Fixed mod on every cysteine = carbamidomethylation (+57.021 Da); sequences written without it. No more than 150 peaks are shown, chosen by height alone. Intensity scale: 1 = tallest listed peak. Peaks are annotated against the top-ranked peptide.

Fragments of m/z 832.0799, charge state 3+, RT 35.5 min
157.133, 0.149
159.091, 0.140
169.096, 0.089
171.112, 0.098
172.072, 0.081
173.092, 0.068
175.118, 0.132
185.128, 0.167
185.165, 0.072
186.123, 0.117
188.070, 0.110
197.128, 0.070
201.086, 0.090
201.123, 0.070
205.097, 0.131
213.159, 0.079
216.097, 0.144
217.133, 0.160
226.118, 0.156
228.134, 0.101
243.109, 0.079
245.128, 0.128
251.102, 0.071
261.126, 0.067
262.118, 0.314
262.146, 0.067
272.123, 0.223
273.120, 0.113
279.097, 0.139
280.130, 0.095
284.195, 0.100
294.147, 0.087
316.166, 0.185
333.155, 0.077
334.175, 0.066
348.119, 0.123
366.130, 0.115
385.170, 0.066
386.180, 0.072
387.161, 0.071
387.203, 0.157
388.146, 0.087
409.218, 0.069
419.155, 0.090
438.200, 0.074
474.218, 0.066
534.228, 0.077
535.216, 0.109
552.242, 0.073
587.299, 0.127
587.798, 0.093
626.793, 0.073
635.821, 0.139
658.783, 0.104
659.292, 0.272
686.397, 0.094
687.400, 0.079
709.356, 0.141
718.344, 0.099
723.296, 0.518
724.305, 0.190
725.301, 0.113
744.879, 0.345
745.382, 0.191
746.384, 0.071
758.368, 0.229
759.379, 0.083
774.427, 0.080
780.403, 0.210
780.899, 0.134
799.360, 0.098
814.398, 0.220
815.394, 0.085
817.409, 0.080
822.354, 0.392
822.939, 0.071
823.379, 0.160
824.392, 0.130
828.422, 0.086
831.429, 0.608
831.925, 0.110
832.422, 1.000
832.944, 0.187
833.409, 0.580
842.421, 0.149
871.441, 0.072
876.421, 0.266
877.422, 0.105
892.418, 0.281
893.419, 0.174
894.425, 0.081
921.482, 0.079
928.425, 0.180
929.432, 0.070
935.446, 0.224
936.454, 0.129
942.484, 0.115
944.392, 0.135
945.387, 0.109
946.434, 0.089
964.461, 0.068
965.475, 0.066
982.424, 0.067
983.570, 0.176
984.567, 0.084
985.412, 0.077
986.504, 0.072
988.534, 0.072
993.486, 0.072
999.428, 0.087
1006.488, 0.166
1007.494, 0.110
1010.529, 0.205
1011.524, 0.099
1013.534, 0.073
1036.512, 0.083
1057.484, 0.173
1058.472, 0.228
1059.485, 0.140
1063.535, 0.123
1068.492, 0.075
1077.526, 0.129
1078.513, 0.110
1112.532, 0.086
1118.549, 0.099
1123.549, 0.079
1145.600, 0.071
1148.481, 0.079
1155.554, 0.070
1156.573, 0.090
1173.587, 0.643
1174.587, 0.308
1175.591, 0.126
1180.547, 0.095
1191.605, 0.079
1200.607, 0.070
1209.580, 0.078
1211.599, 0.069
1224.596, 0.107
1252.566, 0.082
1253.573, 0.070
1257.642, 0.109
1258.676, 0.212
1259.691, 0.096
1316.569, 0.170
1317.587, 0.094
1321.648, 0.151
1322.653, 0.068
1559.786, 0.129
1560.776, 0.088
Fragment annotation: b10+ = 1173.587 | y6+ = 723.296 | y7+ = 822.354 | b13++ = 744.879 | b10+ iso1 = 1174.587 | y7-CH4SO+ = 758.368 | y8+ = 935.446 | b7+ = 814.398 | b14++ = 780.403 | b9+ = 1010.529 | b13++ iso1 = 745.382 | y6+ iso1 = 724.305 | PFA internal = 316.166 | b2+ = 185.128 | y9+ = 1006.488 | PFAA internal = 387.203 | y12+ = 1321.648 | a2+ = 157.133 | b12++ = 709.356 | b11++ = 635.821 | b14++ iso1 = 780.899 | b14+ = 1559.786 | y10+ = 1077.526 | y8+ iso1 = 936.454 | b10++ = 587.299 | b10+ iso2 = 1175.591 | y9-CH4SO+ = 942.484 | y9+ iso1 = 1007.494 | y12-CH4SO+ = 1257.642 | y11+ = 1224.596 | AIV internal = 284.195 | b9+ iso1 = 1011.524 | b10++ iso1 = 587.798 | b10-NH3+ = 1156.573 | y2+ = 294.147 | b15-NH3++ = 828.422 | b7+ iso1 = 815.394 | b19++ = 1036.512 | y20-CH4SO++ = 1123.549 | b9-NH3+ = 993.486 | a10+ = 1145.600 | y20++ = 1155.554 | y12+ iso1 = 1322.653 | y4-CH4SO+ = 474.218
Interpretation: LAEESQRPVYPFAAIVGQDEM[+15.9949]K
Probability correct: 99%
Modified residues: oxidation on M21
Explained intensity: 35%
Bonds covered: 12 of 21
Neutral mass: 2493.218 Da

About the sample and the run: organism=Nicotiana benthamiana. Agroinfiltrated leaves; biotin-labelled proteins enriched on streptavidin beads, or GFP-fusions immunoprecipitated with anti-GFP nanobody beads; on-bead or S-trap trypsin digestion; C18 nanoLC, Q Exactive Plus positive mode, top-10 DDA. Conditions of this sample: material: leaf; treatment: biotin labelling; time: 2 h; extract: streptavidin enrichment of biotinylated proteins. Proteolytic enzyme: trypsin. Fragmentation by HCD.